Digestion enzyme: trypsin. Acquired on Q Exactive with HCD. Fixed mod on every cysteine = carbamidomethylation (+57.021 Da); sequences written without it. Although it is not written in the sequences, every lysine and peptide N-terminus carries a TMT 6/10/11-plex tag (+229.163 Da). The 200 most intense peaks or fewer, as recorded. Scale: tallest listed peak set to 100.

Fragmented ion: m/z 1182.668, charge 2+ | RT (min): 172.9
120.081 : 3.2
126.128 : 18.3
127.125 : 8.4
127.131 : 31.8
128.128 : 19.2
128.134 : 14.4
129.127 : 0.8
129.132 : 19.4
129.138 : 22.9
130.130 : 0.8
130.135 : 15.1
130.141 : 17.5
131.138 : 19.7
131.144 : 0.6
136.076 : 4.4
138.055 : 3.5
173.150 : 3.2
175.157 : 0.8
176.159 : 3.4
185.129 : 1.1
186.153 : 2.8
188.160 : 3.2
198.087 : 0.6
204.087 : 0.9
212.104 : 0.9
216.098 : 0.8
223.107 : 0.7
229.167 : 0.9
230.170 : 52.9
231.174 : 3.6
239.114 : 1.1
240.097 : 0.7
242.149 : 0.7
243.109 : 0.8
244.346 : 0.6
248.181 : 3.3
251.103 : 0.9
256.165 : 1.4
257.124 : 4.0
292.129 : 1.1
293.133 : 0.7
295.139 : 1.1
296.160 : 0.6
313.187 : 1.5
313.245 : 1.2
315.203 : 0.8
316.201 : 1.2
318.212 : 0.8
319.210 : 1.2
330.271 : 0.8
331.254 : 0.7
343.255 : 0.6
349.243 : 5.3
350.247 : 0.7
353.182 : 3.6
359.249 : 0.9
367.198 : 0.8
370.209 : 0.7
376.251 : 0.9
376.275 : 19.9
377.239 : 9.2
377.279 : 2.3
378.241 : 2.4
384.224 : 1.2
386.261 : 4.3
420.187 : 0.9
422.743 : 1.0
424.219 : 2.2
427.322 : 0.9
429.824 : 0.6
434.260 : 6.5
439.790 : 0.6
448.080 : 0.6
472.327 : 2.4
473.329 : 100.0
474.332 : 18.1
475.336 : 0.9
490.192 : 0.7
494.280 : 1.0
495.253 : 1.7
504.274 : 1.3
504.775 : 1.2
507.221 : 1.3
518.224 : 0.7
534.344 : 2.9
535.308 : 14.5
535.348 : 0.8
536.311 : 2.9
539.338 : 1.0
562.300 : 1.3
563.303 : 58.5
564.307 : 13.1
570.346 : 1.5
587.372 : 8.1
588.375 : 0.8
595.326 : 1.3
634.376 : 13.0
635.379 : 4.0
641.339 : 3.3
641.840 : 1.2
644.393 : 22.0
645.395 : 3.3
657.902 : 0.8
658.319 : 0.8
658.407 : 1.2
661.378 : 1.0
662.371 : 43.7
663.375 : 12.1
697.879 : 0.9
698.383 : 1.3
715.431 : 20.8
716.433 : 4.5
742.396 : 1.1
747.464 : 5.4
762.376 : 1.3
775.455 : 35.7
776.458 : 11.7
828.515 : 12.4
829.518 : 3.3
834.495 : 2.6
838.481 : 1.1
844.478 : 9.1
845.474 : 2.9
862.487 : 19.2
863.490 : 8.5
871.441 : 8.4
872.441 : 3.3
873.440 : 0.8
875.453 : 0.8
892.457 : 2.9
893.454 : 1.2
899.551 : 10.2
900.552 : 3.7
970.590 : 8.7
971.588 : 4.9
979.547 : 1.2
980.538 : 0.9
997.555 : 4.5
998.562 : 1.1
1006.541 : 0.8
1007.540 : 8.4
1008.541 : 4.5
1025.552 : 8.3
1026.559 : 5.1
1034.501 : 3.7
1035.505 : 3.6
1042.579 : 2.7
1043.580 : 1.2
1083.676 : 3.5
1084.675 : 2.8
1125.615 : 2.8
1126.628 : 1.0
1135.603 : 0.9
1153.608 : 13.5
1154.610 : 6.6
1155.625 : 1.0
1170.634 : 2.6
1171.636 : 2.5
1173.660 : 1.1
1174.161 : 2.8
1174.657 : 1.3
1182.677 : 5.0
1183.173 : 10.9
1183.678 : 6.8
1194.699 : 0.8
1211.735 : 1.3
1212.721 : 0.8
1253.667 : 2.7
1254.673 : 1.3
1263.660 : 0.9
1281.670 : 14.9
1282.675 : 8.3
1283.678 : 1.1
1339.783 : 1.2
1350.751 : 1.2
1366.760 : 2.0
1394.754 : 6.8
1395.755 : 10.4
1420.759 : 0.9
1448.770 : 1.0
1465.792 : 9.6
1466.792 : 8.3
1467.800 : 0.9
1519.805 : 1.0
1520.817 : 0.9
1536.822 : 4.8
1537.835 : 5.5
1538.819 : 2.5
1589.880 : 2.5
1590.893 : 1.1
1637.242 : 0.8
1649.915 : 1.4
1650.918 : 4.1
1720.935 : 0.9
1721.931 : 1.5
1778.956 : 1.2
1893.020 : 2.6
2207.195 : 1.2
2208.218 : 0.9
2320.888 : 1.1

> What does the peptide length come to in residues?
18 residues in total.

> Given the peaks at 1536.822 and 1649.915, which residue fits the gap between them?
Measured gap 113.093 versus residue mass 113.084: a match to leucine or isoleucine (L/I).

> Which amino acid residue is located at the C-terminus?
Lysine (K).

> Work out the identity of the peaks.
ion	m/z
y1 +K	376.275
y2 +P	473.329
y3 +N	587.372
y4 +G	644.393
y5 +A	715.431
y6 +L	828.515
y7 +A	899.551
y8 +A	970.590
y9 +L	1083.676
y10 +Q	1211.735
y11 +Q	1339.783
y13 +SY	1589.880
b1 +F	377.239
b2 +G	434.260
b3 +E	563.303
b4 +V	662.371
b5 +I	775.455
b6 +S	862.487
b7 +Y	1025.552
b8 +Q	1153.608
b9 +Q	1281.670
b10 +L	1394.754
b11 +A	1465.792
b12 +A	1536.822
b13 +L	1649.915
b14 +A	1720.935
y1-17	359.249
y3-17	570.346
y10-17	1194.699
b6-18	844.478
b7-18	1007.540
b8-18	1135.603
b9-18	1263.660
b11-17	1448.770
b12-17	1519.805
a1	349.243
a3	535.308
a4	634.376
a5	747.464
a6	834.495
a7	997.555
a8	1125.615
a9	1253.667
a10	1366.760
p-18^2+	1173.660
p-17^2+	1174.161
p^2+	1182.677
internal LA	185.129
internal NP	212.104
internal SY-28	223.107
internal QL	242.149
internal AGN	243.109
internal SY	251.103
internal LAA	256.165
internal QQ	257.124
internal YQ	292.129
internal QLA	313.187
internal QQL	370.209
internal QLAA	384.224
internal YQQ	420.187
internal SYQQ	507.221
imm(F)	120.081
imm(Y)	136.076
whole tag	230.170
tag reporter	126.128
tag reporter	127.125
tag reporter	127.131
tag reporter	128.128
tag reporter	128.134
tag reporter	129.127
tag reporter	129.132
tag reporter	129.138
tag reporter	130.130
tag reporter	130.135
tag reporter	130.141
tag reporter	131.138
tag reporter	131.144
whole tag isotope	231.174
a1 isotope	350.247
y1 isotope	377.279
b1 isotope	378.241
y2 isotope	474.332
y2 2nd isotope	475.336
a3 isotope	536.311
b3 isotope	564.307
y3 isotope	588.375
a4 isotope	635.379
y4 isotope	645.395
b4 isotope	663.375
y5 isotope	716.433
b5 isotope	776.458
y6 isotope	829.518
b6-18 isotope	845.474
b6 isotope	863.490
y7 isotope	900.552
y8 isotope	971.588
a7 isotope	998.562
b7-18 isotope	1008.541
b7 isotope	1026.559
y9 isotope	1084.675
a8 isotope	1126.628
b8 isotope	1154.610
p-17^2+ isotope	1174.657
p^2+ isotope	1183.173
p^2+ 2nd isotope	1183.678
a9 isotope	1254.673
b9 isotope	1282.675
b9 2nd isotope	1283.678
b10 isotope	1395.755
b11 isotope	1466.792
b11 2nd isotope	1467.800
b12-17 isotope	1520.817
b12 isotope	1537.835
y13 isotope	1590.893
b14 isotope	1721.931

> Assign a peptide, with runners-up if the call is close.
FGEVISYQQLAALAGNPK (confidence 99%)

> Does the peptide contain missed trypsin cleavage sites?
Missed sites: 0.